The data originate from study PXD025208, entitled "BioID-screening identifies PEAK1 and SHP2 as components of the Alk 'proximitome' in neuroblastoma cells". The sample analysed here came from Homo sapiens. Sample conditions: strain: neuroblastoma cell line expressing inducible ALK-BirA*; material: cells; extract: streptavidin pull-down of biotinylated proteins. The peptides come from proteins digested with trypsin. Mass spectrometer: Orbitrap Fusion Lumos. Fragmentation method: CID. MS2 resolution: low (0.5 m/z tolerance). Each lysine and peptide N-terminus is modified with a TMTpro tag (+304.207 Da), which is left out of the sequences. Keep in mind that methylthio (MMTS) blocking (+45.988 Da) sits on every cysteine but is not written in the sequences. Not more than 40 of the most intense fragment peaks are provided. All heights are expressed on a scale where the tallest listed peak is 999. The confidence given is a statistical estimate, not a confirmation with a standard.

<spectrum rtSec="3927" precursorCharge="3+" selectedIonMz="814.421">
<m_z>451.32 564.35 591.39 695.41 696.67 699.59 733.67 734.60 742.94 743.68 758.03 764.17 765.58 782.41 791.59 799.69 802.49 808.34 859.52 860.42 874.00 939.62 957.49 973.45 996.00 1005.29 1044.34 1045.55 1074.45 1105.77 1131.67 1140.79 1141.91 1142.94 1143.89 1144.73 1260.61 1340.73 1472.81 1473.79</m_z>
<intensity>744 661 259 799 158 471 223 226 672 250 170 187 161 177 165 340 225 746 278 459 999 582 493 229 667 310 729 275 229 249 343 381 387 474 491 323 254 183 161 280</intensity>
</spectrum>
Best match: QTPNDLTGEHSCIMLK
Certainty: confident, 99%
Formula: C91[13C]14H175N23[15N]4O32S3 | Theoretical neutral mass: 2440.2410 Da | Backbone bonds with an ion: 11 of 15 | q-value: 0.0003 | Species: Homo sapiens | Precursor neutral mass: 2440.241 Da
Peak identities: 451.32: y1 | 564.35: y2 | 695.41: y3 | 957.49: y5 | 1044.34: y6 | 591.39: y7++ | 791.59: y11++ | 1005.29: y15++ | 860.42: b5 | 973.45: b6 | 1074.45: b7 | 1131.67: b8 | 1260.61: b9 | 699.59: b10++ | 742.94: b11++ | 874.00: b13++ | 939.62: b14++ | 996.00: b15++ | 782.41: y11-H2O++ | 734.60: y10++ or b11-NH3++